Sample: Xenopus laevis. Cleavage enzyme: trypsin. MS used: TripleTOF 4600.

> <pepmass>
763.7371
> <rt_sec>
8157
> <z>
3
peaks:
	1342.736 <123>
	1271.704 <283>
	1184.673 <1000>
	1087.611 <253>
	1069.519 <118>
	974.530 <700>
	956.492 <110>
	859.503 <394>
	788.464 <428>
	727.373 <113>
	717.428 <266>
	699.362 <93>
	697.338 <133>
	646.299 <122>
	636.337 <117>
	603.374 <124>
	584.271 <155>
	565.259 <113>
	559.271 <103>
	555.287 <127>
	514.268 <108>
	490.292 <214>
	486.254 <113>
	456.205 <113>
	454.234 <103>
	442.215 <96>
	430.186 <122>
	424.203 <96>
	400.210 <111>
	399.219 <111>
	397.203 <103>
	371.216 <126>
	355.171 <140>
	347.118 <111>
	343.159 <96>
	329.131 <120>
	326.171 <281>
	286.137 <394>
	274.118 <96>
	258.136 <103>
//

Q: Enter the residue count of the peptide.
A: 22 residues in total.

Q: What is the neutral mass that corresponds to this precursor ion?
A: Multiplying (m/z − 1.00728) by 3 gives a neutral mass of 2288.189 Da.

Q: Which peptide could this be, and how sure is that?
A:
1. GEVLC(cam)SVTTASPLDAANLTELK [0.99]

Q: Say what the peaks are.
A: [(286.14, "b3"), (399.22, "b4"), (490.29, "y4"), (559.27, "b5"), (603.37, "y5"), (636.34, "y12++"), (646.30, "b6"), (717.43, "y6"), (788.46, "y7"), (859.50, "y8"), (956.49, "y9-H2O"), (974.53, "y9"), (1087.61, "y10"), (1184.67, "y11"), (1271.70, "y12"), (1342.74, "y13")]